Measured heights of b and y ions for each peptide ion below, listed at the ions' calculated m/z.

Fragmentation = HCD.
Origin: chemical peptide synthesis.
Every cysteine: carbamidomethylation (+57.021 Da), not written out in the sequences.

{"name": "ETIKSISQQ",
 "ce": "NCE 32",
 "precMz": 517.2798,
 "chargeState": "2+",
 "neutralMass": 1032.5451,
 "peak_list": [[147.076, 100, "y1"], [231.098, 8, "b2"], [275.135, 4, "y2"], [362.167, 5, "y3"], [472.277, 3, "b4"], [559.309, 4, "b5"], [672.393, 2, "b6"], [690.378, 10, "y6"], [759.425, 3, "b7"], [803.462, 10, "y7"], [887.483, 5, "b8"]]}

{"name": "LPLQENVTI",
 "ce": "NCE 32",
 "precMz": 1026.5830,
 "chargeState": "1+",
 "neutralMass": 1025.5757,
 "peak_list": [[211.144, 57, "b2"], [233.150, 9, "y2"], [324.228, 22, "b3"], [452.287, 72, "b4"], [581.329, 73, "b5"], [695.372, 98, "b6"], [703.362, 8, "y6"], [794.441, 100, "b7"], [895.488, 20, "b8"], [913.499, 26, "y8"]]}

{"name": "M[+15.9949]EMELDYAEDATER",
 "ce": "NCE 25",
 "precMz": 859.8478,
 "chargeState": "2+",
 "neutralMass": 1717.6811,
 "peak_list": [[175.119, 18, "y1"], [277.085, 59, "b2"], [405.209, 6, "y3"], [408.126, 49, "b3"], [476.246, 26, "y4"], [537.168, 47, "b4"], [591.273, 16, "y5"], [650.252, 17, "b5"], [720.316, 36, "y6"], [765.279, 19, "b6"], [791.353, 71, "y7"], [928.343, 5, "b7"], [954.416, 64, "y8"], [999.380, 5, "b8"], [1069.443, 100, "y9"], [1182.527, 85, "y10"], [1311.570, 72, "y11"], [1442.610, 53, "y12"]]}

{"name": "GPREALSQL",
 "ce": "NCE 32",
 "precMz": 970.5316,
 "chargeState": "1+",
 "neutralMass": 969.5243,
 "peak_list": [[260.160, 14, "y2"], [311.183, 100, "b3"], [440.225, 36, "b4"], [511.262, 21, "b5"], [624.346, 50, "b6"], [711.378, 36, "b7"], [816.457, 71, "y7"], [839.437, 100, "b8"], [913.510, 21, "y8"]]}

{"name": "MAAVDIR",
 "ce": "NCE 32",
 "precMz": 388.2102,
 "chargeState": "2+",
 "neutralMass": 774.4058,
 "peak_list": [[175.119, 16, "y1"], [203.085, 19, "b2"], [274.122, 7, "b3"], [288.203, 100, "y2"], [403.230, 9, "y3"], [502.298, 6, "y4"], [573.336, 42, "y5"], [644.373, 43, "y6"]]}

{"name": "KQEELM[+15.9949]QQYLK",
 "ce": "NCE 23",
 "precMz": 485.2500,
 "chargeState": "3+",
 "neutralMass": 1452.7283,
 "peak_list": [[147.113, 46, "y1"], [257.161, 4, "b2"], [258.127, 2, "b4(2+)"], [260.197, 17, "y2"], [276.163, 2, "y4(2+)"], [314.669, 8, "b5(2+)"], [340.192, 5, "y5(2+)"], [386.203, 8, "b3"], [388.186, 40, "b6(2+)"], [413.710, 35, "y6(2+)"], [423.260, 28, "y3"], [470.252, 13, "y7(2+)"], [515.246, 51, "b4"], [516.245, 25, "b8(2+)"], [534.773, 1, "y8(2+)"], [551.319, 32, "y4"], [597.777, 17, "b9(2+)"], [599.295, 2, "y9(2+)"], [628.330, 100, "b5"], [654.319, 8, "b10(2+)"], [679.377, 93, "y5"], [775.365, 17, "b6"], [826.413, 23, "y6"], [903.424, 4, "b7"], [1031.483, 5, "b8"], [1194.546, 4, "b9"]]}

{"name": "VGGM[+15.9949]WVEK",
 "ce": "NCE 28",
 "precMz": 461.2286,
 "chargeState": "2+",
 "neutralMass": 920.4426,
 "peak_list": [[147.113, 12, "y1"], [157.097, 10, "b2"], [214.119, 2, "b3"], [276.155, 7, "y2"], [354.673, 2, "y5(2+)"], [361.154, 3, "b4"], [375.224, 4, "y3"], [383.184, 1, "y6(2+)"], [411.694, 2, "y7(2+)"], [547.233, 7, "b5"], [561.303, 8, "y4"], [646.302, 1, "b6"], [708.339, 3, "y5"], [765.360, 21, "y6"], [822.381, 100, "y7"]]}

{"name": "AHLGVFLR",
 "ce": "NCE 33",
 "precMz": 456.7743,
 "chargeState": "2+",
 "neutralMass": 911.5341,
 "peak_list": [[175.119, 11, "y1"], [209.103, 86, "b2"], [288.203, 1, "y2"], [322.187, 15, "b3"], [379.209, 1, "b4"], [421.256, 24, "y7(2+)"], [435.271, 5, "y3"], [534.340, 4, "y4"], [591.361, 69, "y5"], [704.445, 100, "y6"], [841.504, 1, "y7"]]}

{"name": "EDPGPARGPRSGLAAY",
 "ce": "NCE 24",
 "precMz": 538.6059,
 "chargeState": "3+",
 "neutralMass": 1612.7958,
 "peak_list": [[182.081, 80, "y1"], [245.077, 13, "b2"], [253.118, 20, "y2"], [559.807, 8, "y11(2+)"], [608.333, 6, "y12(2+)"], [636.844, 17, "y13(2+)"], [645.831, 2, "b13(2+)"], [681.350, 29, "b14(2+)"], [685.370, 100, "y14(2+)"], [716.868, 73, "b15(2+)"], [742.884, 3, "y15(2+)"]]}

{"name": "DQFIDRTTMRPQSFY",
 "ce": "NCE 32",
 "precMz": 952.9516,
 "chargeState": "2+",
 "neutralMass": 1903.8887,
 "peak_list": [[182.081, 4, "y1"], [244.093, 29, "b2"], [329.150, 4, "y2"], [391.161, 12, "b3"], [632.809, 9, "b10(2+)"], [641.293, 10, "y5"], [643.819, 56, "y10(2+)"], [701.333, 3, "y11(2+)"], [745.364, 4, "b12(2+)"], [775.373, 4, "b6"], [797.394, 3, "y6"], [831.409, 5, "y13(2+)"], [862.415, 5, "b14(2+)"], [895.438, 100, "y14(2+)"], [928.435, 4, "y7"], [977.469, 4, "b8"], [1029.482, 4, "y8"], [1108.509, 4, "b9"], [1130.530, 7, "y9"]]}

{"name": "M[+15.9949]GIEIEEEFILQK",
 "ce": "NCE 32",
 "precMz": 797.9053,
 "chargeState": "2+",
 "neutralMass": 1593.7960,
 "peak_list": [[147.113, 8, "y1"], [205.064, 45, "b2"], [275.171, 17, "y2"], [318.148, 100, "b3"], [388.255, 40, "y3"], [447.191, 37, "b4"], [501.340, 16, "y4"], [560.275, 5, "b5"], [648.408, 14, "y5"], [689.317, 1, "b6"], [818.360, 1, "b7"], [906.493, 21, "y7"], [947.403, 5, "b8"], [1035.536, 49, "y8"], [1094.471, 6, "b9"], [1148.620, 35, "y9"], [1277.662, 45, "y10"], [1390.746, 4, "y11"], [1447.768, 3, "y12"]]}

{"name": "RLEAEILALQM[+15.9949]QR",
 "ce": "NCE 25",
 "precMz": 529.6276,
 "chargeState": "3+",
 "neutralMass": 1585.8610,
 "peak_list": [[175.119, 4, "y1"], [289.639, 7, "y4(2+)"], [300.161, 2, "b5(2+)"], [303.178, 8, "y2"], [346.181, 19, "y5(2+)"], [356.703, 10, "b6(2+)"], [381.700, 12, "y6(2+)"], [413.245, 30, "b7(2+)"], [438.242, 10, "y7(2+)"], [448.764, 21, "b8(2+)"], [450.213, 22, "y3"], [470.272, 3, "b4"], [505.306, 3, "b9(2+)"], [578.271, 64, "y4"], [599.315, 42, "b5"], [642.853, 3, "b11(2+)"], [691.356, 47, "y5"], [712.399, 100, "b6"], [762.393, 53, "y6"], [825.483, 32, "b7"], [875.477, 9, "y7"], [896.520, 39, "b8"], [1009.604, 5, "b9"]]}

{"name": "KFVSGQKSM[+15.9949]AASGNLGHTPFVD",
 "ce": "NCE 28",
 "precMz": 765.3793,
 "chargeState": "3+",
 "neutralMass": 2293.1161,
 "peak_list": [[134.045, 12, "y1"], [233.113, 32, "y2"], [276.171, 20, "b2"], [375.239, 28, "b3"], [462.271, 8, "b4"], [477.234, 100, "y4"], [505.260, 4, "b9(2+)"], [540.779, 12, "b10(2+)"], [576.298, 16, "b11(2+)"], [578.282, 20, "y5"], [619.814, 12, "b12(2+)"], [647.351, 12, "b6"], [648.324, 4, "b13(2+)"], [705.346, 16, "b14(2+)"], [761.888, 12, "b15(2+)"], [772.362, 20, "y7"], [775.446, 12, "b7"], [790.398, 12, "b16(2+)"], [824.393, 8, "y16(2+)"], [858.928, 40, "b17(2+)"], [885.446, 12, "y8"], [909.452, 84, "b18(2+)"], [916.933, 8, "y18(2+)"], [960.449, 28, "y19(2+)"], [999.489, 20, "y9"], [1009.984, 36, "y20(2+)"], [1031.512, 44, "b20(2+)"], [1056.511, 12, "y10"], [1083.518, 28, "y21(2+)"], [1143.543, 24, "y11"], [1214.580, 12, "y12"]]}